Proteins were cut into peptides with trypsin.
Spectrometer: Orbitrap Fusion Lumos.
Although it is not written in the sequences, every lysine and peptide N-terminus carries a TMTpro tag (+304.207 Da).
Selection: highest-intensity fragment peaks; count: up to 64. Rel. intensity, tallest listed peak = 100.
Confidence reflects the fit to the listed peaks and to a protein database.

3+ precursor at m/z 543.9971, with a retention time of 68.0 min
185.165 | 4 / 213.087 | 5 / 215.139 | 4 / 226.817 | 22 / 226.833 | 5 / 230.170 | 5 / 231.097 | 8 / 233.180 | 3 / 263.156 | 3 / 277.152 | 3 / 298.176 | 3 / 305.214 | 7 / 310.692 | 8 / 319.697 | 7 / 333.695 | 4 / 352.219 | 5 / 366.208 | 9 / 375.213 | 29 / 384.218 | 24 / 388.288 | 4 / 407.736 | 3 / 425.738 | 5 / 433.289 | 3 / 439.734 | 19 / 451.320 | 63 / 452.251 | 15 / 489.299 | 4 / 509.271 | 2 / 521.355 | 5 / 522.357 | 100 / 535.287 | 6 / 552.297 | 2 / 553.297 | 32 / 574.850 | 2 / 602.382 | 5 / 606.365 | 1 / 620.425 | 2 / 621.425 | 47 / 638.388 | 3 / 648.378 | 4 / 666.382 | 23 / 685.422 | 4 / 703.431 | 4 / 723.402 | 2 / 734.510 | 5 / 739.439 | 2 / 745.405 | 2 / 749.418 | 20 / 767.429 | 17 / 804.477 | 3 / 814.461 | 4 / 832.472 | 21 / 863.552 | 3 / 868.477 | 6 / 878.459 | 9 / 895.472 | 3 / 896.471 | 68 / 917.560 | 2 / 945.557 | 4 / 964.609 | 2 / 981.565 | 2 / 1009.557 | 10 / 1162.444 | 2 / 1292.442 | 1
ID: M[+15.9949]TLTEIVAK
Match probability: 0.99
Molecular formula: C60[13C]14H130N12[15N]4O21S | Calculated mass: 1628.9668 Da | Mass error: +1.6 ppm | Intensity explained: 70% | Bonds covered: 8 of 8 | Neutral mass: 1628.969 Da | Order not fixed by the main ion series: none
Peak annotations:
y2 522.357
b5 896.471
y1 451.320
y3 621.425
b2 553.297
b3 666.382
b5-CH4SO 832.472
b4-H2O 749.418
b4 767.429
b1 452.251
b6 1009.557
b5-H2O 878.459
int TE 231.097
tag ion 305.214
a5 868.477
b2-H2O 535.287
int TE-H2O 213.087
b3-CH4SO 602.382
y4 734.510
b6-CH4SO 945.557
b4-CH4SO 703.431
b2-CH4SO 489.299
int TL 215.139
a3 638.388
y5 863.552
a6 981.565
a4 739.439